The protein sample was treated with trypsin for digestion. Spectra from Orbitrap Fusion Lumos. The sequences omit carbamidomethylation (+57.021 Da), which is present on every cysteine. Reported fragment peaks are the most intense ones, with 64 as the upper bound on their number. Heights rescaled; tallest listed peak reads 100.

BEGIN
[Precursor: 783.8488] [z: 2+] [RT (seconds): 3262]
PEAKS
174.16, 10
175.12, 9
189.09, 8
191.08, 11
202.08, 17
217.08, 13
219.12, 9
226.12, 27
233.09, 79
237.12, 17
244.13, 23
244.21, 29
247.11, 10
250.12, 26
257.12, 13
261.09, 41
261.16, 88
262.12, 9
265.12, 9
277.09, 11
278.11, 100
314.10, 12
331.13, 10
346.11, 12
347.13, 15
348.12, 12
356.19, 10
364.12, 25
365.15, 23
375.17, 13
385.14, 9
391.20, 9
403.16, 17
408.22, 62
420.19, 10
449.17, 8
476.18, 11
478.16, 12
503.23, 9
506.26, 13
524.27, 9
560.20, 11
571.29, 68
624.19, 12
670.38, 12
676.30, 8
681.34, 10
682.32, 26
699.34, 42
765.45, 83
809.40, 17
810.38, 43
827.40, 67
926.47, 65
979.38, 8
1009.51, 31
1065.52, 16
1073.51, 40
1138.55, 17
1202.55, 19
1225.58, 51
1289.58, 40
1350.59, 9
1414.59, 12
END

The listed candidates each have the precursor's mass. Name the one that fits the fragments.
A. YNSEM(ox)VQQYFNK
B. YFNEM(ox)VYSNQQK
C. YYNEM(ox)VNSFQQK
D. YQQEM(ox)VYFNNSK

A, sequence YNSEM(ox)VQQYFNK. The number of matched b and y ions is 11 for A, 0 for B, 0 for C and 1 for D.

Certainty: 0.99
Labelled peaks:
189.09  internal SE-CO
202.08  internal NS
217.08  internal SE
219.12  internal M(ox)V-CO
244.13  y2-NH3
247.11  internal M(ox)V
250.12  a2
257.12  internal QQ
261.09  b2-NH3
261.16  y2
262.12  internal FN
277.09  internal EM(ox)
278.11  b2
331.13  internal NSE
346.11  internal SEM(ox)-H2O
347.13  b3-H2O
348.12  b3-NH3
356.19  internal VQQ
364.12  internal SEM(ox)
365.15  b3
375.17  internal M(ox)VQ
391.20  y3-NH3
408.22  y3
420.19  internal QQY
476.18  b4-H2O
478.16  internal NSEM(ox)
503.23  internal M(ox)VQQ
571.29  y4
624.19  b5-NH3
676.30  b6-CH4SO
682.32  y5-NH3
699.34  y5
810.38  y6-NH3
827.40  y6
926.47  y7
979.38  b8-NH3
1009.51  y8-CH4SO
1073.51  y8
1138.55  y9-CH4SO
1202.55  y9
1225.58  y10-CH4SO
1289.58  y10